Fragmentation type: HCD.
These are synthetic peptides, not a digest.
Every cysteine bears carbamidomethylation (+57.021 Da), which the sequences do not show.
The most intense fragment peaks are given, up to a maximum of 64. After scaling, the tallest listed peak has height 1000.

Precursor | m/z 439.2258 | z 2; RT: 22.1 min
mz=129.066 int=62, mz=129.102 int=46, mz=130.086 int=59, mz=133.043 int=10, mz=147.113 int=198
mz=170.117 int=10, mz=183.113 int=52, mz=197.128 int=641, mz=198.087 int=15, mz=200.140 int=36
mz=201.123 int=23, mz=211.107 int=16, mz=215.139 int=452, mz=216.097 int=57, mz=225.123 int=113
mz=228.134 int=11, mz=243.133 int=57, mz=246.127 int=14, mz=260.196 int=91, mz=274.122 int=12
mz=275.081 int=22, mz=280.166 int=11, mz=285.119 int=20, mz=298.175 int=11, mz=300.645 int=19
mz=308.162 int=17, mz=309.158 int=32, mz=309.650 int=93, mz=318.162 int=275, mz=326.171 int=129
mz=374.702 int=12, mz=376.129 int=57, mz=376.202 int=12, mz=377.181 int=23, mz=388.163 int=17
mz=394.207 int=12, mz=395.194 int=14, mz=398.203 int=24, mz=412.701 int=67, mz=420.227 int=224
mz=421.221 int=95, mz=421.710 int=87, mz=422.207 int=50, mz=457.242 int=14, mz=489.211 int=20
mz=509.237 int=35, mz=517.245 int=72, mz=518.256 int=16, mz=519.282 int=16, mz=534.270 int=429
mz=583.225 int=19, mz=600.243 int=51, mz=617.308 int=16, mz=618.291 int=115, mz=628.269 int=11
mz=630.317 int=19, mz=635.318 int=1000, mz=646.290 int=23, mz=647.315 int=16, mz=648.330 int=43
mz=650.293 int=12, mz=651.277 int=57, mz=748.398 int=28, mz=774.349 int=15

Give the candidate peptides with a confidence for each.
EITNCLK, very high, 99%

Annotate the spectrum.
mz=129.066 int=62 n/a, mz=129.102 int=46 y1-H2O+, mz=130.086 int=59 y1-NH3+, mz=133.043 int=10 immonium C(cam), mz=147.113 int=198 y1+
mz=170.117 int=10 n/a, mz=183.113 int=52 n/a, mz=197.128 int=641 n/a, mz=198.087 int=15 int(TN-H2O), mz=200.140 int=36 n/a
mz=201.123 int=23 n/a, mz=211.107 int=16 n/a, mz=215.139 int=452 a2+, mz=216.097 int=57 int(TN), mz=225.123 int=113 b2-H2O+
mz=228.134 int=11 n/a, mz=243.133 int=57 b2+, mz=246.127 int=14 int(CL-CO), mz=260.196 int=91 y2+, mz=274.122 int=12 int(CL)
mz=275.081 int=22 int(NC), mz=280.166 int=11 n/a, mz=285.119 int=20 n/a, mz=298.175 int=11 n/a, mz=300.645 int=19 n/a
mz=308.162 int=17 n/a, mz=309.158 int=32 y5-H2O++, mz=309.650 int=93 y5-NH3++, mz=318.162 int=275 y5++, mz=326.171 int=129 b3-H2O+
mz=374.702 int=12 y6++, mz=376.129 int=57 int(TNC), mz=376.202 int=12 n/a, mz=377.181 int=23 n/a, mz=388.163 int=17 int(NCL)
mz=394.207 int=12 n/a, mz=395.194 int=14 n/a, mz=398.203 int=24 n/a, mz=412.701 int=67 n/a, mz=420.227 int=224 y3+
mz=421.221 int=95 n/a, mz=421.710 int=87 n/a, mz=422.207 int=50 n/a, mz=457.242 int=14 n/a, mz=489.211 int=20 int(ITNC)
mz=509.237 int=35 n/a, mz=517.245 int=72 y4-NH3+, mz=518.256 int=16 n/a, mz=519.282 int=16 n/a, mz=534.270 int=429 y4+
mz=583.225 int=19 n/a, mz=600.243 int=51 b5-H2O+, mz=617.308 int=16 y5-H2O+, mz=618.291 int=115 y5-NH3+, mz=628.269 int=11 n/a
mz=630.317 int=19 n/a, mz=635.318 int=1000 y5+, mz=646.290 int=23 n/a, mz=647.315 int=16 n/a, mz=648.330 int=43 n/a
mz=650.293 int=12 n/a, mz=651.277 int=57 n/a, mz=748.398 int=28 y6+, mz=774.349 int=15 n/a